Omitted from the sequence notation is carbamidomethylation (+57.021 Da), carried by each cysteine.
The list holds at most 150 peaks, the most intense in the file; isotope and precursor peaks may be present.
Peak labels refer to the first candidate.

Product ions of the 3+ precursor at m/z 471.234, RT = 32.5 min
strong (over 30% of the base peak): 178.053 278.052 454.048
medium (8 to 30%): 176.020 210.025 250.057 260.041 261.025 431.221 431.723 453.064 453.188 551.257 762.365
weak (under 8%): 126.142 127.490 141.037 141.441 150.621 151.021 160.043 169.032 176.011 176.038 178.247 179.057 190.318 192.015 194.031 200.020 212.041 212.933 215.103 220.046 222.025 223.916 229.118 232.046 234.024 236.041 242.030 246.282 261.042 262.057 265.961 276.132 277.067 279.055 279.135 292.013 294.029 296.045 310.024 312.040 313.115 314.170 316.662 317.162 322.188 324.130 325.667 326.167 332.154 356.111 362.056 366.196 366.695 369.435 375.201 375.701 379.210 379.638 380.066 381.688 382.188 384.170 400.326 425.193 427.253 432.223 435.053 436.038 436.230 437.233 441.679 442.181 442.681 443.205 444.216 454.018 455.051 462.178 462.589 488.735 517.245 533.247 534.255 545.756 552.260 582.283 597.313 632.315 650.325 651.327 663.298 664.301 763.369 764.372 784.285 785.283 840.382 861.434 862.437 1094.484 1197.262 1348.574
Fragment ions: 276.132 -> y5++, 316.662 -> y6-H2O++, 317.162 -> y6-H2O++ iso1, 322.188 -> y2, 325.667 -> y6++, 326.167 -> y6++ iso1, 366.196 -> y7-H2O++, 366.695 -> y7-H2O++ iso1, 375.201 -> y7++, 375.701 -> y7++ iso1, 379.210 -> y3, 436.230 -> y4, 437.233 -> y4 iso1, 533.247 -> y5-H2O, 534.255 -> b5, 551.257 -> y5, 552.260 -> y5 iso1, 582.283 -> y11++, 632.315 -> y6-H2O, 650.325 -> y6, 651.327 -> y6 iso1, 663.298 -> b6, 664.301 -> b6 iso1, 762.365 -> b7, 763.369 -> b7 iso1, 764.372 -> b7 iso2, 861.434 -> b8, 862.437 -> b8 iso1
Proposed sequence: FTGEVEVVDGGFR (high)
Modifications: none | Theoretical neutral mass: 1410.6779 Da | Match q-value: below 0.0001 | Order taken from the database: F1-T2, G3-V5, F12-R13

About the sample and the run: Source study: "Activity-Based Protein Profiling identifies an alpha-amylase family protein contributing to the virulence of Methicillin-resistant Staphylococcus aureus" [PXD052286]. The sample originates from Staphylococcus aureus. Sample details: strain: USA300 JE2; material: cells; medium: tryptic soy agar with 100 mM MgCl2; time: 24 h growth; extract: streptavidin enrichment of probe-labelled proteins. The proteins had been digested by trypsin. For these measurements the instrument was LTQ Orbitrap and fragmentation was done by CID.